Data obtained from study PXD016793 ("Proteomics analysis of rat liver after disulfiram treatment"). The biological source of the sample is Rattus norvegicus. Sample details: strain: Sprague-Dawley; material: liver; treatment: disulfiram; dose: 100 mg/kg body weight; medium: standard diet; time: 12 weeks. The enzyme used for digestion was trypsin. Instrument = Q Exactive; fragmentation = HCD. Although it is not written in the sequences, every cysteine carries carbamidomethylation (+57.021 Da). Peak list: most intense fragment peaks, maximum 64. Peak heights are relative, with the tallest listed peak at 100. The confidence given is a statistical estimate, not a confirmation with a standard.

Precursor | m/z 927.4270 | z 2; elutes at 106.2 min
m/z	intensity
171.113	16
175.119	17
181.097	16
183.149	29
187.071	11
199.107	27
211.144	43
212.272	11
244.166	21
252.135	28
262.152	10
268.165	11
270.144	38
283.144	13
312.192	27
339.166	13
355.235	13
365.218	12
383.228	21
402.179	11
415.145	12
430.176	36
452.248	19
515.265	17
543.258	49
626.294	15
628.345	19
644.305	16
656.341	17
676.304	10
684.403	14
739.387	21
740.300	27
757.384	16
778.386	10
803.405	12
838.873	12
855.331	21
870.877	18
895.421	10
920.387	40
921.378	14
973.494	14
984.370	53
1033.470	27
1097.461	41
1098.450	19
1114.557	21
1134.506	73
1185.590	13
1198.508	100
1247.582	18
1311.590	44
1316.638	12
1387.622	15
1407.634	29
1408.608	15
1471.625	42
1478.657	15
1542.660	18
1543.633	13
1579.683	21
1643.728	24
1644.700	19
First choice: IPTACITIEDAEM[Oxidation]MSR
Confidence: 0.55
Other candidates: IPTACITIEDAEMM[Oxidation]SR 0.40
Same sequence; the site is what is uncertain.
Observed mass: 1852.839 Da
Annotation (best match):
171.113,PT-28 internal
175.119,y1
181.097,PT-18 internal
183.149,a2
187.071,DA internal
199.107,PT internal
211.144,b2
252.135,PTA-18 internal
262.152,y2
270.144,PTA internal
312.192,b3
355.235,a4
365.218,b4-18
383.228,b4
430.176,PTAC internal
515.265,a5
543.258,b5
628.345,a6
644.305,PTACIT internal
656.341,b6
676.304,y6-64
739.387,b7-18
740.300,y6
757.384,b7
855.331,y7
870.877,y15(2+)
895.421,p-64(2+)
984.370,y8
1097.461,y9
1114.557,b10
1134.506,y10-64
1185.590,b11
1198.508,y10
1311.590,y11
1471.625,y12
1478.657,y13-64
1542.660,y13
1643.728,y14